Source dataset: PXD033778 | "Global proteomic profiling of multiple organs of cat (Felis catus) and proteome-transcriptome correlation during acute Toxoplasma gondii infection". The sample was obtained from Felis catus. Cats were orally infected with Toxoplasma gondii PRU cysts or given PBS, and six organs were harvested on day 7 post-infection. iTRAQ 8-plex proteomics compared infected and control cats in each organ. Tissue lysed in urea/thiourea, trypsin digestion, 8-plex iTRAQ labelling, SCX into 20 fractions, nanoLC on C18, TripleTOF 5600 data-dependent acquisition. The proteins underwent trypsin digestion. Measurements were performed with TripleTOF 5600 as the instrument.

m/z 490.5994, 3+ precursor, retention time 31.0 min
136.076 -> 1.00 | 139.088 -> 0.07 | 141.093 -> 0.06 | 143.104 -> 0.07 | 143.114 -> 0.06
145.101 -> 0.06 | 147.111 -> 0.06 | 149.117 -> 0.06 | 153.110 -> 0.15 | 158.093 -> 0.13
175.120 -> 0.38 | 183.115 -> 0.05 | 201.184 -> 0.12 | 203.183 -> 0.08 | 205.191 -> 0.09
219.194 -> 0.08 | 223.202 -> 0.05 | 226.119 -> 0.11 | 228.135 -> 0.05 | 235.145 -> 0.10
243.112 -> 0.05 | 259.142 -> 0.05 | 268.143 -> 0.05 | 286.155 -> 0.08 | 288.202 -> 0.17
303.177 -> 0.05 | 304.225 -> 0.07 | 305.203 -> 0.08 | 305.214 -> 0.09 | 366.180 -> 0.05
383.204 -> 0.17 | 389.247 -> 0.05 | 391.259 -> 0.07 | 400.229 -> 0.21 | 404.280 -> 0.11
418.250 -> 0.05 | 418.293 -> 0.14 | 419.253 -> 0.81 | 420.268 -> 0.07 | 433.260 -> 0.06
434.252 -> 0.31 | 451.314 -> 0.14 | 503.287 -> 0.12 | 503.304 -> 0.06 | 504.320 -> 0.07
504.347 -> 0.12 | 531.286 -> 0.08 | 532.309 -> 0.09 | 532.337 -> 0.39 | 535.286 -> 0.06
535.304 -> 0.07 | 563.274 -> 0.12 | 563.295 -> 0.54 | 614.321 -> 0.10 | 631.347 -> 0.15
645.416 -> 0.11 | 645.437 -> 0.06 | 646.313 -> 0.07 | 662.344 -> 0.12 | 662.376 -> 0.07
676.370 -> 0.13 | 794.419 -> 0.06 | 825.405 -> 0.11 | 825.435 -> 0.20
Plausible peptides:
  [+304.2054]-EELYQNLTR | 0.99
PTMs: an iTRAQ 8-plex tag on the N-terminus | Calculated mass: 1468.7829 Da | Error: -4.4 ppm | Protein's organism: Felis catus | Order not shown by the fragments: L7-T8
Labelled peaks: 136.076: imm Y, 158.093: y(1)-NH3, 175.120: y(1), 259.142: y(2)-NH3, 389.247: y(3), 434.252: b(1), 503.287: y(4), 535.304: a(2), 563.295: b(2), 614.321: y(5)-NH3, 631.347: y(5), 676.370: b(3), 794.419: y(6)